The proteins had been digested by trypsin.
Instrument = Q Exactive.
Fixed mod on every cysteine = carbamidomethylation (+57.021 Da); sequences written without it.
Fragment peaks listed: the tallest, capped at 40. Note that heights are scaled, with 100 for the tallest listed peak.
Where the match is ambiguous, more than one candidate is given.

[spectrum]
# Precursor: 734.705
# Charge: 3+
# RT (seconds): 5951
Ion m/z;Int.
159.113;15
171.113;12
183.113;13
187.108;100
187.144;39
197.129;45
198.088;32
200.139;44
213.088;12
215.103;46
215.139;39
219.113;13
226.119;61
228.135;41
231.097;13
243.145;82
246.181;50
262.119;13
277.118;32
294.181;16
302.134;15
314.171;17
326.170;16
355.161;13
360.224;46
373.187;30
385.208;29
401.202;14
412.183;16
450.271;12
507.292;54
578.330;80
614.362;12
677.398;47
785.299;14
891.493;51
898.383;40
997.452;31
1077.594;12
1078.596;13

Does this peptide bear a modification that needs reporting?
None to report.

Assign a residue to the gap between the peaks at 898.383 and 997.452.
For a gap of 99.069, the match is valine (V), with residue mass 99.068.

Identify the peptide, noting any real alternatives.
ITEFEDYVQSVDVVAFNKV (99%)

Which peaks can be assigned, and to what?
187.108 [internal-SV]; 243.145 [internal-NK]; 578.330 [y5]; 507.292 [y4]; 891.493 [y8]; 246.181 [y2]; 677.398 [y6]; 215.103 [internal-VD]; 360.224 [y3]; 197.129 [b2-H2O]; 200.139 [internal-VQ-CO]; 228.135 [internal-VQ]; 898.383 [b7]; 187.144 [a2]; 215.139 [b2]; 277.118 [internal-EF]; 997.452 [b8]; 385.208 [internal-DVVA]; 314.171 [internal-VDV]; 326.170 [b3-H2O]; 302.134 [internal-SVD]; 159.113 [internal-SV-CO]; 401.202 [internal-SVDV]; 231.097 [internal-TE]; 262.119 [internal-FN]; 1078.596 [y10 13C]; 219.113 [internal-AF]; 171.113 [internal-VA]; 1077.594 [y10]; 213.088 [internal-TE-H2O]

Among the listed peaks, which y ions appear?
y2, y3, y4, y5, y6, y8 and y10.

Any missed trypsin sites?
1 (after K18).

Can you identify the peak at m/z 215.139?
Peak m/z 215.139 -> b2: the first 2 residues (IT), charge 1+.

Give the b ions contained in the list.
b2, b7 and b8.